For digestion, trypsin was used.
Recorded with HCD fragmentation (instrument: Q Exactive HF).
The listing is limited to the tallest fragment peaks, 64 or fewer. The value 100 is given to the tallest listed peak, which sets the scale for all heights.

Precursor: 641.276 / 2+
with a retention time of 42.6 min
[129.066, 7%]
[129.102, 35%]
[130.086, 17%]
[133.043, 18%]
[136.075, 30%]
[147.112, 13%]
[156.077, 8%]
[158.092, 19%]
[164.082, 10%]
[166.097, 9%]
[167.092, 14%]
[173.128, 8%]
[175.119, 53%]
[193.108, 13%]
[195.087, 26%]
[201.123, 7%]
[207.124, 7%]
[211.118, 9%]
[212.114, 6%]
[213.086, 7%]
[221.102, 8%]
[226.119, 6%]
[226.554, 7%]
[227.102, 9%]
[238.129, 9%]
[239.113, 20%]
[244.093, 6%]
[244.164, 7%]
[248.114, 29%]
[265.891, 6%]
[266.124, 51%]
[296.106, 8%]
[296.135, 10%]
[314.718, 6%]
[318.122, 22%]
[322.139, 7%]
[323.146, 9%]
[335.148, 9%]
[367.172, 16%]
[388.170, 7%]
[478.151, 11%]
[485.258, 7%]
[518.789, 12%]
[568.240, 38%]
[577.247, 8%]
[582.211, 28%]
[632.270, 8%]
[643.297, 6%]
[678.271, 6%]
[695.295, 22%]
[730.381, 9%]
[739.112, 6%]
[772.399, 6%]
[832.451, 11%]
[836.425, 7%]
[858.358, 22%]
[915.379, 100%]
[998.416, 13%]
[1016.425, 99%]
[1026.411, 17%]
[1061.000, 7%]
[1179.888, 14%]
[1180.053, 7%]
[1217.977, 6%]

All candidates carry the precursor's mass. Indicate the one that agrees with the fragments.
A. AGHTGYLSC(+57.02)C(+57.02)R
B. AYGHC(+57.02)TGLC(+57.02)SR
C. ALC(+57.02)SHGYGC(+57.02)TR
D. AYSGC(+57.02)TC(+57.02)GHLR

A
The b and y ion matches total 11 for A, 1 for B, 1 for C and 2 for D.

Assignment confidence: almost certain
Ion assignments:
915.379	y7+
1016.425	y8+
175.119	y1+
266.124	b3+
568.240	y9-H2O++
136.075	Imm-Y
248.114	b3-H2O+
582.211	y4+
195.087	int. GH
318.122	y2-NH3+
695.295	y5+
858.358	y6+
239.113	int. HT
158.092	y1-NH3+
133.043	Imm-C(cam)
367.172	b4+
167.092	int. GH-CO
998.416	y8-H2O+
478.151	y3-NH3+
296.135	int. GHT
211.118	int. HT-CO
335.148	y2+
238.129	a3+
632.270	p-H2O++
221.102	int. HT-H2O
173.128	int. LS-CO
577.247	y9++
322.139	int. TGY
129.066	b2+
201.123	int. LS
678.271	y5-NH3+